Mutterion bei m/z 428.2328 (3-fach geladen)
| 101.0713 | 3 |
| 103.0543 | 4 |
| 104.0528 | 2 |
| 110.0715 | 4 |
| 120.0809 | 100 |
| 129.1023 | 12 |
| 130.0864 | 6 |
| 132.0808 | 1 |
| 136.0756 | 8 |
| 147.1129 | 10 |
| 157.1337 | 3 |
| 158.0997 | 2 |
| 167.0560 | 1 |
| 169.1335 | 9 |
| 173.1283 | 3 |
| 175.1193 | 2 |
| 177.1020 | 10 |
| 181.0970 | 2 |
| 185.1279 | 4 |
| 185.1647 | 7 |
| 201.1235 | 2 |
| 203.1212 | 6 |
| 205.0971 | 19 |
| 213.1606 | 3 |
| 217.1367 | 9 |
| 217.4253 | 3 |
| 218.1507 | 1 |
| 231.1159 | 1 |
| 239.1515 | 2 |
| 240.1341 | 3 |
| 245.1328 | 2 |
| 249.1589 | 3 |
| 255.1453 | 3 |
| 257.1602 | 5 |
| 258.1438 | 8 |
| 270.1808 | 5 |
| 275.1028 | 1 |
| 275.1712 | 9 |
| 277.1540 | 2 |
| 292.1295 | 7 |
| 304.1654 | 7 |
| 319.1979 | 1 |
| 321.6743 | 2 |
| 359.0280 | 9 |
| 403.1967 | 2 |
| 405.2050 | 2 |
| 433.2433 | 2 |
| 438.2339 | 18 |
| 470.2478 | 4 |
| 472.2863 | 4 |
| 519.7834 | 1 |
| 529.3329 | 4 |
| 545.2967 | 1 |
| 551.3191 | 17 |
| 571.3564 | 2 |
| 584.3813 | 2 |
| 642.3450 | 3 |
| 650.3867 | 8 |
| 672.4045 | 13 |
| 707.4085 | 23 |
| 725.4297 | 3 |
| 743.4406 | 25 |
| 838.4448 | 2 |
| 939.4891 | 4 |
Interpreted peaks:
104.0528  Imm-M
110.0715  Imm-H
129.1023  y1-H2O
130.0864  y1-NH3
147.1129  y1
201.1235  y2-NH3
217.1367  a2
218.1507  y2
245.1328  b2
319.1979  y3
470.2478  y9++
519.7834  y10++
529.3329  y5
838.4448  y8
939.4891  y9
Peptide matches:
1. IMVTGDHPITAK: 90%
Calculated mass: 1281.6751 Da; Backbone bonds with an ion: 7 of 11; Precursor neutral mass: 1281.677 Da; Order not shown by the fragments: I1-M2, G5-H7, P8-I9

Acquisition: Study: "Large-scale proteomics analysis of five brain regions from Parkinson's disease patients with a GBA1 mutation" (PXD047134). In terms of species, the sample is from Homo sapiens. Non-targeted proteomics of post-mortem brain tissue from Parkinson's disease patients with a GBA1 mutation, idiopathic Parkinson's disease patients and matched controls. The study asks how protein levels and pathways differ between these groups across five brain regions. Sample details: material: brain tissue; clinical group: idiopathic Parkinson's disease. enzyme=trypsin. Tandem mass spectra were obtained on Q Exactive HF by means of HCD fragmentation.